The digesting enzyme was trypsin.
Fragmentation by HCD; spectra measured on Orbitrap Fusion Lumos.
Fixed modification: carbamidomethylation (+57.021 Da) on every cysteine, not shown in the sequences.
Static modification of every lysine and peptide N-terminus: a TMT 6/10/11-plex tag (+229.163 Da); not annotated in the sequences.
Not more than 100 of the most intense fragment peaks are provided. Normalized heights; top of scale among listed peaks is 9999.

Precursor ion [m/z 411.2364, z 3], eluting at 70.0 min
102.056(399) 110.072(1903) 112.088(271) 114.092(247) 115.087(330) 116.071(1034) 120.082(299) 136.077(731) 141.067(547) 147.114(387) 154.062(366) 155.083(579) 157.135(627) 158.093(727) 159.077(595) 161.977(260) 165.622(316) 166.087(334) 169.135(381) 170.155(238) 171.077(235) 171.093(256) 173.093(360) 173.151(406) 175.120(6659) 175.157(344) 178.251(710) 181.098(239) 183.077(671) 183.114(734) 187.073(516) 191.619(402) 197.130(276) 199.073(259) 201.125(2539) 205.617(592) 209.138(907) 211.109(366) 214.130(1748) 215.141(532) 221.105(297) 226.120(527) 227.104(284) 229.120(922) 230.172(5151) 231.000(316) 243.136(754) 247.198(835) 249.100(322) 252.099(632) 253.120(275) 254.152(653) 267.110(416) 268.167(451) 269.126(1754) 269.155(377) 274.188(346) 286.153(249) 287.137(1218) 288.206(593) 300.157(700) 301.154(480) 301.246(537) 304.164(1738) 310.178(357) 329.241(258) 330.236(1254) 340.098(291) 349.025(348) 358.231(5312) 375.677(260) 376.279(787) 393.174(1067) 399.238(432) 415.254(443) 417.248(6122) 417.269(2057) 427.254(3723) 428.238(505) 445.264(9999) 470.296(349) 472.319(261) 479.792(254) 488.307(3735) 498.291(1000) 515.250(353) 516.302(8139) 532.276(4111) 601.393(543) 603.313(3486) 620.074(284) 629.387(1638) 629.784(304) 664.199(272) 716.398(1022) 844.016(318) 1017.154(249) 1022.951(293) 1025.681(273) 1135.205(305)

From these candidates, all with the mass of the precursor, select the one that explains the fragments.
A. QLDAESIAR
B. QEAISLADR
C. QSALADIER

QSALADIER, labeled C. A count of matched b and y ions gives 2 for A, 3 for B and 10 for C.

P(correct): 0.99
Marked peaks: y_1 = 175.12 | y_2 = 304.16 | y_3 = 417.25 | y_4 = 532.28 | y_5 = 603.31 | y_6 = 716.40 | b_1 = 358.23 | b_2 = 445.26 | b_3 = 516.30 | b_4 = 629.39 | y_1-NH3 = 158.09 | y_2-H2O = 286.15 | y_2-NH3 = 287.14 | y_3-H2O = 399.24 | y_4-NH3 = 515.25 | b_2-H2O = 427.25 | b_2-NH3 = 428.24 | b_3-H2O = 498.29 | a_1 = 330.24 | a_2 = 417.27 | a_3 = 488.31 | a_4 = 601.39 | SA-H2O internal = 141.07 | SA internal = 159.08 | AD internal = 187.07 | DI-CO internal = 201.13 | IE-CO internal = 215.14 | DI internal = 229.12 | IE internal = 243.14 | LAD internal = 300.16 | imm(E) = 102.06 | imm(R-NH3) = 112.09 | intact tag = 230.17